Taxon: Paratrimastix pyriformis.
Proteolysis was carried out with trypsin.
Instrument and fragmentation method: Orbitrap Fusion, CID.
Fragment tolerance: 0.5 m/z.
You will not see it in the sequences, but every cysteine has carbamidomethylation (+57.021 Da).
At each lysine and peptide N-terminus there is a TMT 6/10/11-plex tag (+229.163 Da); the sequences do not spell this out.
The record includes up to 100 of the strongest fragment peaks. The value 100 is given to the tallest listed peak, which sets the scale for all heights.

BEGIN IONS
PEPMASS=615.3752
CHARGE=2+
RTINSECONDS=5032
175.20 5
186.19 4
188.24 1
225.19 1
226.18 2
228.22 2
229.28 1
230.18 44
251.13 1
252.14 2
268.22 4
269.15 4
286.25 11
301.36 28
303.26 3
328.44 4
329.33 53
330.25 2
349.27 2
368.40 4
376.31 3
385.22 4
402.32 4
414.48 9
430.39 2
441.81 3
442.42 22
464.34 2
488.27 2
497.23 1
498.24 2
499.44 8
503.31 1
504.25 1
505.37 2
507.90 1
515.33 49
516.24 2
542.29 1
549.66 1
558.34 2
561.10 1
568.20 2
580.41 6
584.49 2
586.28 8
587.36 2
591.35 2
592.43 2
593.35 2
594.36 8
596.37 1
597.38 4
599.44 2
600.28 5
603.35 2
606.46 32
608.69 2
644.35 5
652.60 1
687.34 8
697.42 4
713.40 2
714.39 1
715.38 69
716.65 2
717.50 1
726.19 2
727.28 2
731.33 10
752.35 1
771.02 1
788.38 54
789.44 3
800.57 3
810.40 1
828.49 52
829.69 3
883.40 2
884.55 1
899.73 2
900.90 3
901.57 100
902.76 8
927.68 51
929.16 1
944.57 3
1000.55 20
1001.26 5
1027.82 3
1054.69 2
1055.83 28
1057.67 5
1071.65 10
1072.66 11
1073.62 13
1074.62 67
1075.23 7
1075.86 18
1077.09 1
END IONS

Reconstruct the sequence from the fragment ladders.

Precursor m/z 615.3752 at 2+ works out to 1228.736 Da neutral mass.

y series | from C-terminus | start H2O + H+ (19.018):
y1 175.20: +156.18 = R
y2 303.26: +128.06 = Q
y3 402.32: +99.06 = V
y4 515.33: +113.01 = L/I
y5 644.35: +129.02 = E
y6 731.33: +86.98 = S
y7 788.38: +57.05 = G
y8 901.57: +113.19 = L/I
End of the y ladder to MH+: 328.17 = V with the terminal +229.16

b series | from N-terminus | start H+ (1.007):
b1 329.33: +328.32 = V with the terminal +229.16
b2 442.42: +113.09 = L/I
b3 499.44: +57.02 = G
b4 586.28: +86.84 = S
b5 715.38: +129.10 = E
b6 828.49: +113.11 = L/I
b7 927.68: +99.19 = V
b8 1055.83: +128.15 = Q
Between the last b ion and the whole peptide (MH+ - H2O): 155.90 = R

The matched peptide is VIGSELVQR, calculated mass 1228.734 Da. Caveat: nothing in these steps tells L from I.

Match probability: 99%
Fragment annotation: 175.20 y1+, 286.25 y2-NH3+, 301.36 a1+, 303.26 y2+, 329.33 b1+, 385.22 y3-NH3+, 402.32 y3+, 414.48 a2+, 442.42 b2+, 498.24 y4-NH3+, 499.44 b3+, 515.33 y4+, 516.24 y4+ iso1, 586.28 b4+, 587.36 b4+ iso1, 606.46 p-H2O++, 644.35 y5+, 697.42 b5-H2O+, 715.38 b5+, 731.33 y6+, 788.38 y7+, 789.44 y7+ iso1, 800.57 a6+, 828.49 b6+, 901.57 y8+, 902.76 y8+ iso1, 927.68 b7+, 1055.83 b8+